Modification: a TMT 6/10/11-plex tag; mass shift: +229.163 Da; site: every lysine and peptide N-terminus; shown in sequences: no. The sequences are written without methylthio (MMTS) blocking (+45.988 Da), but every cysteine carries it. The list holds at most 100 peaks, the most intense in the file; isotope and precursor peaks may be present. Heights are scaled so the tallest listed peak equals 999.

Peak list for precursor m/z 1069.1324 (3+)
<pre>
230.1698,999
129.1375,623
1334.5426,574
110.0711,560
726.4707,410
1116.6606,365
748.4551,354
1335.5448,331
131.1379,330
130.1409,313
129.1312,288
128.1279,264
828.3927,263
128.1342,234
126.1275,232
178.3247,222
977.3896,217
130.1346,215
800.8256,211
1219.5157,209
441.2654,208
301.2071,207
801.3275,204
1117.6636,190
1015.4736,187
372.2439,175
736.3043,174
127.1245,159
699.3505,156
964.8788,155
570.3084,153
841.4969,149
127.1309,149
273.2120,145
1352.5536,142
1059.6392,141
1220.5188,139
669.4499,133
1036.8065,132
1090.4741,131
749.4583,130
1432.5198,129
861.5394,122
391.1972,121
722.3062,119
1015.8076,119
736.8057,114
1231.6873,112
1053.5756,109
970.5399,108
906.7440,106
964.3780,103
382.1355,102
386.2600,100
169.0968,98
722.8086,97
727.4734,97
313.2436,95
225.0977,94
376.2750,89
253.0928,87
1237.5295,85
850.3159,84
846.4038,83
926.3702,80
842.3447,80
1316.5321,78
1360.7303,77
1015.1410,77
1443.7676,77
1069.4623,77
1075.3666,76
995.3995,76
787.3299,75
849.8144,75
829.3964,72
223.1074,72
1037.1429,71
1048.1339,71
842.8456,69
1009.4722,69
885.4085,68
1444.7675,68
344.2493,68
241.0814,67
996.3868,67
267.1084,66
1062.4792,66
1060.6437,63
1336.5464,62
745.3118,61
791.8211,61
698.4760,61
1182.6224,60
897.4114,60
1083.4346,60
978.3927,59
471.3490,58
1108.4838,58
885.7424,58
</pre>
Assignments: whole tag at 230.1698, reporter at 129.1375, b(10)-H3PO4 at 1334.5426, immonium H at 110.0711, y(9) at 1116.6606, y(5) at 748.4551, b(10)-H3PO4 isotope at 1335.5448, reporter at 131.1379, reporter at 130.1409, reporter at 129.1312, reporter at 128.1279, b(6)-H3PO4 at 828.3927, reporter at 128.1342, reporter at 126.1275, b(7)-H3PO4 at 977.3896, reporter at 130.1346, b(12)-H3PO4^2 at 800.8256, b(9)-H3PO4 at 1219.5157, b(3)-H3PO4 at 441.2654, b(1) at 301.2071, b(12)-H3PO4^2 isotope at 801.3275, y(9) isotope at 1117.6636, b(2) at 372.2439, b(11)-H3PO4^2 at 736.3043, reporter at 127.1245, b(5)-H3PO4 at 699.3505, b(4)-H3PO4 at 570.3084, reporter at 127.1309, a(1) at 273.2120, y(8) at 1059.6392, b(9)-H3PO4 isotope at 1220.5188, internal PTLK at 669.4499, b(8)-H3PO4 at 1090.4741, y(5) isotope at 749.4583, b(10) at 1432.5198, y(6) at 861.5394, y(4) at 391.1972, b(11)-H3PO4^2 isotope at 736.8057, y(10) at 1231.6873, internal EDH at 382.1355, internal PA at 169.0968, internal DH-CO at 225.0977, internal DH at 253.0928, b(12)^2 isotope at 850.3159, b(6) at 926.3702, y(11) at 1360.7303, y(12)-CH4SO at 1443.7676, b(7) at 1075.3666, b(12)^2 at 849.8144, b(6)-H3PO4 isotope at 829.3964, y(2) at 223.1074, y(16)^2 at 1009.4722, y(12)-CH4SO isotope at 1444.7675, a(2) at 344.2493, b(15)-H3PO4^2 at 996.3868, internal HE at 267.1084, y(8) isotope at 1060.6437, b(10)-H3PO4 2nd isotope at 1336.5464, b(7)-H3PO4 isotope at 978.3927, internal LK at 471.3490
Matches:
  AAS[+79.9663]EEECLEDHEM[+15.9949]EDGPTLKPAFG (confident)
Elemental formula: C126[13C]8H208N29[15N]2O51PS3
Theoretical neutral mass: 3204.3744 Da
Bond coverage: 15 of 23
Protein: Isoform 3 of Titin (Ttn, A2ASS6-3)
Species: Mus musculus
Precursor neutral mass: 3204.375 Da
Cleavage: one end was not made by the enzyme
Order not fixed by the main ion series: S3-E6, E9-D10, H11-E12, P17-T18, P21-A22, F23-G24

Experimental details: Species: Mus musculus. Sample details: strain: C57BL/6J; material: quadriceps muscle; extract: TiO2 phosphopeptide enrichment (acetyl-lysine flow-through); sex: female; mixed groups: young, aged, aged + Corylin, pooled reference. Cleaved with trypsin. Instrument | Orbitrap Fusion Lumos.